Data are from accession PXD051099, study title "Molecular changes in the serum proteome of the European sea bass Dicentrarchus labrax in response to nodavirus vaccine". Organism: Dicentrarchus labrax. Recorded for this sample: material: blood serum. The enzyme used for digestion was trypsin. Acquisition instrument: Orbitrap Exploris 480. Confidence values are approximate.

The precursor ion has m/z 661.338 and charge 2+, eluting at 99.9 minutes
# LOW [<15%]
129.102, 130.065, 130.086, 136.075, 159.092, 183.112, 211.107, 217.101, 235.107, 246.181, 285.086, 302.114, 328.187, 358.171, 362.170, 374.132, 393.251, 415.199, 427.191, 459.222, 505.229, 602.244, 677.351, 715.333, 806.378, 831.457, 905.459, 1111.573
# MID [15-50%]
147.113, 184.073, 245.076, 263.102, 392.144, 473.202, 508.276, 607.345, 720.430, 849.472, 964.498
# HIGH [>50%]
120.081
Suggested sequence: (-17.03)-QVFDELVDFVK
Confidence in the match: 0.99
Calculated monoisotopic mass: 1320.6602 Da
Matched intensity: 85%
Cleavages seen: 9 of 10
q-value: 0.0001
Protein: Vitellogenin domain-containing protein (apobb.1, A0A8C4GX89)
Taxon: Dicentrarchus labrax
Precursor neutral mass: 1320.661 Da
Stretches of unproven order: Q1-V2
Ions assigned:
m/z 120.081: F immonium
m/z 129.102: y1-H2O
m/z 130.086: y1-NH3
m/z 147.113: y1
m/z 183.112: a2
m/z 211.107: b2
m/z 235.107: int FD-CO
m/z 245.076: int DE
m/z 246.181: y2
m/z 263.102: int FD
m/z 328.187: int LVD
m/z 362.170: int VFD
m/z 374.132: int FDE-H2O
m/z 392.144: int FDE
m/z 393.251: y3
m/z 473.202: b4
m/z 505.229: int FDEL
m/z 508.276: y4
m/z 602.244: b5
m/z 607.345: y5
m/z 715.333: b6
m/z 720.430: y6
m/z 831.457: y7-H2O
m/z 849.472: y7
m/z 964.498: y8
m/z 1111.573: y9